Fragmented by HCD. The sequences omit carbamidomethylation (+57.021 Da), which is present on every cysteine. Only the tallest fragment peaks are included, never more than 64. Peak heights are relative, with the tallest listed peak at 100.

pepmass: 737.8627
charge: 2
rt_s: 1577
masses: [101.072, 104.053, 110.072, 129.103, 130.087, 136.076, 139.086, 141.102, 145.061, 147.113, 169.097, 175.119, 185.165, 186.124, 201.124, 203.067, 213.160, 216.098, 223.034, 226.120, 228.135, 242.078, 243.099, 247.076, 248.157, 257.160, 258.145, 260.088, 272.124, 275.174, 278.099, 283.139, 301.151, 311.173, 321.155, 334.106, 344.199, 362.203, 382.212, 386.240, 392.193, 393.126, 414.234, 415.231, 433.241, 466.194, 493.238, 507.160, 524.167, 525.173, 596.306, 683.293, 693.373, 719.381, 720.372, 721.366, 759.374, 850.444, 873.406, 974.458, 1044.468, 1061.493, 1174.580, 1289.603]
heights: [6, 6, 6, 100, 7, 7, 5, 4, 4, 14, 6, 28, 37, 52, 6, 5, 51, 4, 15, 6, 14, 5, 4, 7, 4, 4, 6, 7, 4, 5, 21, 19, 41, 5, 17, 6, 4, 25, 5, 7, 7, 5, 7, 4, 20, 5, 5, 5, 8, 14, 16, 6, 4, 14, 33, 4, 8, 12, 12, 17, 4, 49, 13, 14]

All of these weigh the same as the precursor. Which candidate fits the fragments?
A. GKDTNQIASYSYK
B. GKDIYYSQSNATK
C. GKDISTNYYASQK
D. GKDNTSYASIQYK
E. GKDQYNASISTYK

C
Matched ions (b and y): 5 for A, 9 for B, 14 for C, 5 for D and 5 for E.

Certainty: 0.99
Peak assignments: y1 at 147.113, y2 at 275.174, y3 at 362.203, y4 at 433.241, y5 at 596.306, y6 at 759.374, y7 at 873.406, y8 at 974.458, y9 at 1061.493, y10 at 1174.580, y11 at 1289.603, b2 at 186.124, b3 at 301.151, b4 at 414.234, y1-H2O at 129.103, y1-NH3 at 130.087, y2-H2O at 257.160, y2-NH3 at 258.145, y4-H2O at 415.231, y9-NH3 at 1044.468, b2-NH3 at 169.097, b3-H2O at 283.139, a4 at 386.240, internal IS at 201.124, internal TN at 216.098, internal STNY at 466.194, immonium Q at 101.072, immonium Y at 136.076